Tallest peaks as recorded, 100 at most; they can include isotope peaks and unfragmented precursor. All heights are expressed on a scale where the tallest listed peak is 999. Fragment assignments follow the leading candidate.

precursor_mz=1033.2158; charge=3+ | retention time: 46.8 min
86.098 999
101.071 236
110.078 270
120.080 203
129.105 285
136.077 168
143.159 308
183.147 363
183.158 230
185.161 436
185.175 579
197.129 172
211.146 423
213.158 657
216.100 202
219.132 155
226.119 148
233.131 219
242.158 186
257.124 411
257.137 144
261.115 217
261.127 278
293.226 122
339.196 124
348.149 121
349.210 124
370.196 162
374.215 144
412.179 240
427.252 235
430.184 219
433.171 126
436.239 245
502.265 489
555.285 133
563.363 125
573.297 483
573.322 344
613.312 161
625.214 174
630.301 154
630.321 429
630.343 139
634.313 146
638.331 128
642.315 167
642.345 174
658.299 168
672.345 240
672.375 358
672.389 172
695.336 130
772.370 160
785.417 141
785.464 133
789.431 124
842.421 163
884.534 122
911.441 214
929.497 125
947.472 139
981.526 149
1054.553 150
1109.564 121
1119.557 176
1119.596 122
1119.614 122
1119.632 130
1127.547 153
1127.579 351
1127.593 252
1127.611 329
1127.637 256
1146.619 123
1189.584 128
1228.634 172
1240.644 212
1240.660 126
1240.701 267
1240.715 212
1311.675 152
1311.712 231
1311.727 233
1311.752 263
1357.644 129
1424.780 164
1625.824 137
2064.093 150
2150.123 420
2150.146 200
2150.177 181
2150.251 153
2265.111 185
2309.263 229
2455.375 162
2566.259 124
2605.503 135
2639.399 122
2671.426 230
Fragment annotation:
349.210  y3
436.239  y4
573.297  y5
672.375  y6
785.464  y7
884.534  y8
1127.611  y11
1240.701  y12
1311.727  y13
1119.614  y21^2+
2309.263  y22
2671.426  y25
213.158  b2
427.252  b4
642.345  b6
789.431  b7
947.472  b9
555.285  y5-H2O
981.526  y9-H2O
1146.619  y22-NH3^2+
1189.584  b11-H2O
502.265  PYLQ internal
86.098  immonium L/I
101.071  immonium Q
120.080  immonium F
136.077  immonium Y
Best candidate: LVVDNTFASPYLQQPLALGADVIVHSTTK
Estimated confidence: very strong
Formula: C141H225N35O43; Calculated monoisotopic mass: 3096.6496 Da; Error: -7.7 ppm; Cleavages seen: 15 of 28; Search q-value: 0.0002; Protein: Cystathionine gamma-lyase (EC) (SGL43_05319, A0ABN8V678); Organism: Streptomyces globisporus; Observed mass: 3096.626 Da; Order not fixed by the main ion series: L1-V2, V3-D4, N5-T6, P10-L16, G19-D21, T27-K29

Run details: In terms of species, the sample is from Streptomyces globisporus. Sample details: material: mycelium; setting: rhizosphere isolate of wild medicinal plants; medium: ISP-4 broth; time: 3 days growth; extract: intracellular proteins, tryptic digest. Peptides were generated by digestion with trypsin. Measured on TripleTOF 5600.